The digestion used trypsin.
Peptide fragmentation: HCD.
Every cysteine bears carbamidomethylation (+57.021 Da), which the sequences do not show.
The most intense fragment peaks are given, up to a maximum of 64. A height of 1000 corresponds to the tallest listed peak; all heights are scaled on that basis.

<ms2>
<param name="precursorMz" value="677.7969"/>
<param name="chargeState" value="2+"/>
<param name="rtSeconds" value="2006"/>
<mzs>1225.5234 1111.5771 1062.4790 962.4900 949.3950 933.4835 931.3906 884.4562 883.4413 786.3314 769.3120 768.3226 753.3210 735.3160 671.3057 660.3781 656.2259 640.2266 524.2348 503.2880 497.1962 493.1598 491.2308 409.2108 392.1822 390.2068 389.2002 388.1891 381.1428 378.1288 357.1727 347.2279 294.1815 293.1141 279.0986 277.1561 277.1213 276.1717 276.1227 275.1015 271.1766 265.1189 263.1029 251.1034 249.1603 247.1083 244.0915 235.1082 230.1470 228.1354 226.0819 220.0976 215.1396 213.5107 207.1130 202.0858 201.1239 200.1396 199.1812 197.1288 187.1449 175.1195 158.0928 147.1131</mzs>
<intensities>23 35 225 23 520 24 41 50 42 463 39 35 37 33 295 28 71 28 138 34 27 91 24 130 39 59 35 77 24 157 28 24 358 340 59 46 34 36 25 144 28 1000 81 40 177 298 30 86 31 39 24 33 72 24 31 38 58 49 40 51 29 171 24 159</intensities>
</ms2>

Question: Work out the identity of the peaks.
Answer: y1 (147.1131), y2 (294.1815), y3 (409.2108), y4 (524.2348), y5 (671.3057), y6 (786.3314), y7 (949.3950), y8 (1062.4790), b2 (293.1141), y2-H2O (276.1717), y2-NH3 (277.1561), y3-NH3 (392.1822), y6-H2O (768.3226), y6-NH3 (769.3120), y7-H2O (931.3906), b2-H2O (275.1015), b3-H2O (388.1891), a2 (265.1189), internal-DF-CO (235.1082), internal-YD-CO (251.1034), internal-DF (263.1029), internal-YD (279.0986), internal-DFD (378.1288), internal-DFDD (493.1598)

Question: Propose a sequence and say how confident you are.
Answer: EYLYDFDDFK (high, 99%)

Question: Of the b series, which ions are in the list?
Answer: b2.

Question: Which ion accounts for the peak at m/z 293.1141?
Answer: The ion b2 accounts for m/z 293.1141: the first 2 residues (EY), charge 1+.

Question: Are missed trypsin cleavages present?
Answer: It has none.

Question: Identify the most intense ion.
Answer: The signal at m/z 265.1189 is annotated a2: the first 2 residues (EY), charge 1+, minus CO.